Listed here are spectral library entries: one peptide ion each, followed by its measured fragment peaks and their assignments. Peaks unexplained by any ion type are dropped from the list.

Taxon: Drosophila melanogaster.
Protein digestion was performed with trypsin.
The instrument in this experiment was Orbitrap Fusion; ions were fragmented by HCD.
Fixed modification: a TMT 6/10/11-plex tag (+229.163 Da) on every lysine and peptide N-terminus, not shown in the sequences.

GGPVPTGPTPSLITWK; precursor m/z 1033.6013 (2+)
```text
155.0813(4) = internal-GP
159.0914(4) = imm W
230.1697(81) = whole tag
238.1178(3) = internal-PTG-H2O
256.1285(4) = internal-PTG
280.1652(3) = internal-VPT-H2O
287.1910(12) = b1
298.1754(6) = internal-VPT
316.2177(6) = a2
344.2122(28) = b2
376.2748(41) = y1
411.2589(4) = internal-PSLI
413.2692(3) = a3
441.2647(15) = b3
454.2286(6) = internal-PTGPT
512.3382(100) = a4
540.3330(93) = b4
562.3538(30) = y2
663.4014(41) = y3
710.4368(9) = a6
738.4328(19) = b6
763.9401(6) = y12(2+)
776.4848(18) = y4
795.4547(13) = b7
889.5693(8) = y5
965.5660(8) = a9
993.5549(14) = b9
1025.0994(5) = precursor-NH3(2+)
1073.6530(37) = y7
1177.6338(4) = b11
1262.7247(4) = a12
1271.7540(10) = y9
1290.7196(8) = b12
1328.7701(10) = y10
1403.8032(5) = b13
1429.8175(2) = y11
1430.8213(3) = y11+i
1508.8616(3) = y12-H2O
1526.8733(23) = y12
```
Confidence: high

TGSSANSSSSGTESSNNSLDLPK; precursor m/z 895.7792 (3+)
```text
184.0715(2) = internal-NS-H2O
202.0821(4) = internal-NS
229.0928(2) = internal-NN
230.1700(30) = whole tag
316.1497(2) = internal-SLD
331.2173(3) = b1
376.2752(23) = y1
388.2386(2) = b2
473.3279(100) = y2
475.2709(4) = b3
534.3087(2) = a4
544.2924(2) = b4-H2O
562.3030(8) = b4
568.4019(2) = y3-H2O
586.4120(24) = y3
605.3452(4) = a5
633.3400(15) = b5
701.4390(16) = y4
719.3875(2) = a6
747.3827(19) = b6
806.4203(4) = a7
814.5229(8) = y5
816.4044(3) = b7-H2O
834.4152(14) = b7
893.4523(5) = a8
901.5549(6) = y6
903.4370(5) = b8-H2O
921.4469(14) = b8
980.4835(4) = a9
990.4677(4) = b9-H2O
1008.4788(11) = b9
1015.5994(3) = y7
1067.5150(3) = a10
1077.4994(3) = b10-H2O
1095.5109(7) = b10
1152.5320(6) = b11
1225.5841(3) = a12
1253.5797(4) = b12
1354.6283(3) = a13
1364.6125(2) = b13-H2O
1382.6219(6) = b13
1469.6566(2) = b14
```
Confidence: high

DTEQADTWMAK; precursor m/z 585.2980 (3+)
```text
159.0918(69) = imm W
199.0714(2) = internal-DT-H2O
217.0820(5) = internal-DT
230.1702(25) = whole tag
260.1393(5) = internal-TW-CO
270.1085(3) = internal-ADT-H2O
288.1192(2) = internal-ADT
288.1342(3) = internal-TW
345.1970(8) = b1
374.2065(2) = y4-NH3(2+)
376.2756(48) = y1
418.2499(2) = a2
428.2341(2) = b2-H2O
446.2448(11) = b2
447.3127(100) = y2
547.2925(6) = a3
575.2877(37) = b3
578.3535(75) = y3
675.3516(7) = a4
685.3358(2) = b4-H2O
703.3464(39) = b4
746.3885(3) = a5
757.3557(2) = b5-NH3
764.4330(14) = y4
774.3837(17) = b5
865.4811(4) = y5
871.4004(2) = b6-H2O
872.3828(2) = b6-NH3
889.4108(54) = b6
962.4614(6) = a7
972.4478(26) = b7-H2O
990.4582(27) = b7
```
Confidence: high